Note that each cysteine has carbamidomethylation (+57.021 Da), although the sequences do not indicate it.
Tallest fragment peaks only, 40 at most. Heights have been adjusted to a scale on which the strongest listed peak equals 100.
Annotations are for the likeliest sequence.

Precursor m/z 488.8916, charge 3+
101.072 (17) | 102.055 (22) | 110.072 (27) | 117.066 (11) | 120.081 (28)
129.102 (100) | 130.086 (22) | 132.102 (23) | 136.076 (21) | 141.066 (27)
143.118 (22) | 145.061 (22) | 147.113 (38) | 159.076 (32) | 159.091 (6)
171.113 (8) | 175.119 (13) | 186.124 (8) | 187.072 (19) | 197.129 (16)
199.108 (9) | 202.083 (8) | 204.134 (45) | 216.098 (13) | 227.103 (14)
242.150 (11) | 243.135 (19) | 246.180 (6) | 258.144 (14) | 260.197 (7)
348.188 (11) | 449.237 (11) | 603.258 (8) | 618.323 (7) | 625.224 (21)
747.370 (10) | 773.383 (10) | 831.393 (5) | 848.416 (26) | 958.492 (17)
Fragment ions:
mz,ion
159.076,a2
110.072,imm. H
132.102,y1
102.055,imm. E
625.224,b6
187.072,b2
243.135,y2-NH3
101.072,imm. Q
242.150,y2-H2O
603.258,b11++
Suggested sequence: GEEGHDPKEPEQL
Estimated confidence: 0.85
Close rivals: n/a
Mods: none; Molecular formula: C61H93N17O25; Calculated mass: 1463.6529 Da; From protein: Heterogeneous nuclear ribonucleoprotein A3 (Hnrnpa3, Q8BG05); Location: 22-34; Protein's organism: Mus musculus; Neutral mass: 1463.653 Da; Residues whose order the peaks leave open: G1-E2, E3-D6, P7-E11

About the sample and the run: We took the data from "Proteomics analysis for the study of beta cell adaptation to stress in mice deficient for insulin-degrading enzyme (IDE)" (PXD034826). Taxon: Mus musculus. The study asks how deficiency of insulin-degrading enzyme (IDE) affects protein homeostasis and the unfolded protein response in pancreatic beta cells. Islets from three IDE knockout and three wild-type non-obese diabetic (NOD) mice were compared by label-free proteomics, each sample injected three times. Recorded for this sample: strain: NOD; material: pancreatic islets. Protein cleavage by trypsin. Which instrument? timsTOF. Peaks come from MaxQuant's processed lists, in which most multiply charged fragments are given as 1+.